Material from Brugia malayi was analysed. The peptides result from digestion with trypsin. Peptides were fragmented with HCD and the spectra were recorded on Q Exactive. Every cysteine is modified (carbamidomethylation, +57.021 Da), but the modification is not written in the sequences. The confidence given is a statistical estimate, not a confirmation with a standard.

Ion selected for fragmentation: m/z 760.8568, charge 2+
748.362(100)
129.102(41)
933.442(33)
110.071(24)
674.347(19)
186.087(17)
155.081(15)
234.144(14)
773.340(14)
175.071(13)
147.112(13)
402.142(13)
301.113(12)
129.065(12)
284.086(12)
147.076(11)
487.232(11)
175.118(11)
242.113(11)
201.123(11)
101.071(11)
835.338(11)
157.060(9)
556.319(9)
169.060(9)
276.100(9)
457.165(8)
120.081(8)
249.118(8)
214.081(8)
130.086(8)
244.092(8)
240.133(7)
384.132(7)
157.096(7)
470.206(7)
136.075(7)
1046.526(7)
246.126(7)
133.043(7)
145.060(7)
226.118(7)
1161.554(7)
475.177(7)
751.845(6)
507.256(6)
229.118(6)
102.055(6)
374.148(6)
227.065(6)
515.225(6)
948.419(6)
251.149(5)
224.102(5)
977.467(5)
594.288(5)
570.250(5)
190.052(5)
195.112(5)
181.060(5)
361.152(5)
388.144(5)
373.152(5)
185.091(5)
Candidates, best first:
1) SSGQDLGQPGSCLSK | 0.99
Modified residues: only the fixed ones; Calculated mass: 1519.6937 Da; Precursor error: +3.5 ppm; Intensity explained: 55%; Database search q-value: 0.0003; Protein match: BMA-EMB-9, isoform a (Bma-emb-9, A0A1I9G4A2); Measured neutral mass: 1519.699 Da; Residues the ladder does not order: G3-Q4, G7-Q8, P9-G10, C12-L13
Peaks accounted for:
101.071: immonium Q
129.102: y1-18
130.086: y1-17
133.043: immonium C(cam)
147.076: a2
147.112: y1
157.060: b2-18
175.071: b2
214.081: b3-18
224.102: internal PGS-18
234.144: y2
242.113: internal PGS
301.113: internal GQD
361.152: internal SCL
388.144: internal SGQD
402.142: internal PGSC
457.165: b5-18
475.177: b5
507.256: y4
515.225: internal PGSCL
570.250: b6-18
594.288: y5
748.362: y7
751.845: precursor-18^2
773.340: b8
933.442: y9
1046.526: y10
1161.554: y11